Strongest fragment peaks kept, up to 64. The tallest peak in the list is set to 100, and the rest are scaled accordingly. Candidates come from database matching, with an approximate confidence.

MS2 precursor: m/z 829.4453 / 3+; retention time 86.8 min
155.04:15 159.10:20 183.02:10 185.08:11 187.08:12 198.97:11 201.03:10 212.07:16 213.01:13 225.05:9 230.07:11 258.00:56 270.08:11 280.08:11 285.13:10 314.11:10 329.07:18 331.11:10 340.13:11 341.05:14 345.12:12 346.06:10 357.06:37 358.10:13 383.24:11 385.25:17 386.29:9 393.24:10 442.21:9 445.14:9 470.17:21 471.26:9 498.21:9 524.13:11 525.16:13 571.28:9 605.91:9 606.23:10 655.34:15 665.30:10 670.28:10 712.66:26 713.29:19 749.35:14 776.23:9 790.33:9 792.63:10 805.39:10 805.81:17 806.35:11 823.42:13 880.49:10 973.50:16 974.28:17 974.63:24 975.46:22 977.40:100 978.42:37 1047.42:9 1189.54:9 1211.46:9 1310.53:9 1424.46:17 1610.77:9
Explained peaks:
- y10, 977.40
- b2, 258.00
- y10 isotope, 978.42
- b3, 357.06
- b4, 470.17
- b1, 159.10
- a3, 329.07
- b3 isotope, 358.10
- a2, 230.07
- y9, 880.49
- y8-H2O, 805.39
- y6, 665.30
- a4, 442.21
- b5, 571.28
- b11^2, 605.91
- y12, 1189.54
- b4 isotope, 471.26
Rank 1: [Carbamyl]-DVVLTQTPLSLSVIPGGTASISC[Carbamidomethyl]K
Certainty: toss-up

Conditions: Protein digestion was performed with trypsin. MS/MS fragmentation: HCD. Fragment m/z values are accurate only to about 0.5.